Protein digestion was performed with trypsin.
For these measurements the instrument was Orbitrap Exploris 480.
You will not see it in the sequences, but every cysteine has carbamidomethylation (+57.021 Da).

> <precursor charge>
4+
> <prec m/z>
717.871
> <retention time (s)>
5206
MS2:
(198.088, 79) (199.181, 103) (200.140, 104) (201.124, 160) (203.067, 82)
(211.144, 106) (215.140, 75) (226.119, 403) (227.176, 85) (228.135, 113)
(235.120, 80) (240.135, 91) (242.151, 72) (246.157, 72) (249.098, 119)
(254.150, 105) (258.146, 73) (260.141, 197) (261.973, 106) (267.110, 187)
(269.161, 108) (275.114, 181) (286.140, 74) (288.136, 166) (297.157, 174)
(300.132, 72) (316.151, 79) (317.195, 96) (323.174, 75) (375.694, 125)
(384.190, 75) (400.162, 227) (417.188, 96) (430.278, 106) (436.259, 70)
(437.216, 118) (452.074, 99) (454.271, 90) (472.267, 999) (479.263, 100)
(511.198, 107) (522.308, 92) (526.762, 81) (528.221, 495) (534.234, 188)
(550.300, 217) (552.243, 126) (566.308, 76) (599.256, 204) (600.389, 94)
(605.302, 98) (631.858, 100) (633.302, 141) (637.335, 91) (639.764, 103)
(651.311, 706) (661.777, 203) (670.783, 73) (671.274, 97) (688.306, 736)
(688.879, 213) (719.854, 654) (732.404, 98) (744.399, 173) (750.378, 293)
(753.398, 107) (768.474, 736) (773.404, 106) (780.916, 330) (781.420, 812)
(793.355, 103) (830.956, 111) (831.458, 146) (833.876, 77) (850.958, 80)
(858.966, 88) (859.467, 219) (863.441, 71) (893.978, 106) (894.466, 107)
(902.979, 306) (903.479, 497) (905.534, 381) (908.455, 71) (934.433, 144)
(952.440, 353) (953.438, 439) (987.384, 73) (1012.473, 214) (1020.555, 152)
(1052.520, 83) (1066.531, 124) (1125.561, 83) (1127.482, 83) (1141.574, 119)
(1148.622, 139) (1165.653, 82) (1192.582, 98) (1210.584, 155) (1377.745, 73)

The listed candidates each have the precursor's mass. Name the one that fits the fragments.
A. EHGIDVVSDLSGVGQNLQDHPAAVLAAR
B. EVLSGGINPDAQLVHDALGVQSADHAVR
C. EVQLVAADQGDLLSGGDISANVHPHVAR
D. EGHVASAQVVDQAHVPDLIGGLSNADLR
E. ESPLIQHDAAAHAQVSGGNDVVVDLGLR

Result: A, EHGIDVVSDLSGVGQNLQDHPAAVLAAR.

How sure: 0.99
Peak identities: 240.135 PAA internal | 242.151 AAV internal | 246.157 y2 | 249.098 b2-18 | 258.146 LSG internal | 267.110 b2 | 286.140 GID internal | 300.132 GQN internal | 316.151 SDL internal | 317.195 y3 | 375.694 b7^2 | 430.278 y4 | 437.216 b4 | 534.234 b5-18 | 552.243 b5 | 600.389 y6 | 633.302 b6-18 | 651.311 b6 | 750.378 b7 | 768.474 y8 | 780.916 y15^2 | 858.966 y17^2 | 905.534 y9 | 934.433 b9-18 | 952.440 b9 | 1020.555 y10 | 1148.622 y11